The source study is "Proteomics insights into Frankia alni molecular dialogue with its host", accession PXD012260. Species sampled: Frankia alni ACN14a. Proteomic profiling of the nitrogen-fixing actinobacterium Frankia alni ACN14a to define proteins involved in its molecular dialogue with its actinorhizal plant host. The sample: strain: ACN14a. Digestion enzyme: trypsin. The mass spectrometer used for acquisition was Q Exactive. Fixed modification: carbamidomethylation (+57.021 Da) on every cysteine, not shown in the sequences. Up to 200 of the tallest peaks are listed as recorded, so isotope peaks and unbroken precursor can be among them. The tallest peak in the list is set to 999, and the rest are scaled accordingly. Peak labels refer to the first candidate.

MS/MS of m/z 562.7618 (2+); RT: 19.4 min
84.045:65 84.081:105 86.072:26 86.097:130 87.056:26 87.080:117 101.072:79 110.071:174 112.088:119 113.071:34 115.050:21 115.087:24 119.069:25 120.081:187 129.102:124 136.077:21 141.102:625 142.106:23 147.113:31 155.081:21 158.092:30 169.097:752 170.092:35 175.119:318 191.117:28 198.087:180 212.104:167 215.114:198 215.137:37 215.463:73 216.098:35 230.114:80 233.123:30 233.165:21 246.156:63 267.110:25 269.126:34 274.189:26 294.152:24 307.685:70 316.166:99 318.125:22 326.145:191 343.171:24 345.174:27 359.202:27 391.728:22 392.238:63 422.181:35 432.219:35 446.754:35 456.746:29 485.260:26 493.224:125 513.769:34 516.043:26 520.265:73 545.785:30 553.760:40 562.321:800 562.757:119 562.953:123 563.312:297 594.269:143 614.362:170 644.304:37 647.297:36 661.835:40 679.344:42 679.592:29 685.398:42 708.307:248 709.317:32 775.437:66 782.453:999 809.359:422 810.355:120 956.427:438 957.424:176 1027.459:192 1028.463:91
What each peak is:
87.06	immonium N
112.09	immonium R-NH3
120.08	immonium F
141.10	a2
142.11	a2 iso1
158.09	y1-NH3
169.10	b2
175.12	y1
198.09	internal TN-H2O
216.10	internal TN
316.17	b3
318.13	y2-NH3
422.18	y3
493.22	y4
553.76	precursor-H2O²⁺
594.27	y5
708.31	y6
709.32	y6 iso1
809.36	y7
956.43	y8
957.42	y8 iso1
1027.46	y9
1028.46	y9 iso1
First choice: PAFTNTASCR
Posterior probability: 99%
Modifications: only the fixed ones | Molecular formula: C46H73N15O16S | Error: +0.9 ppm | Share of listed intensity explained: 44% | Measured neutral mass: 1123.509 Da | Cleavage: one end was not made by the enzyme | Order not shown by the fragments: S8-C9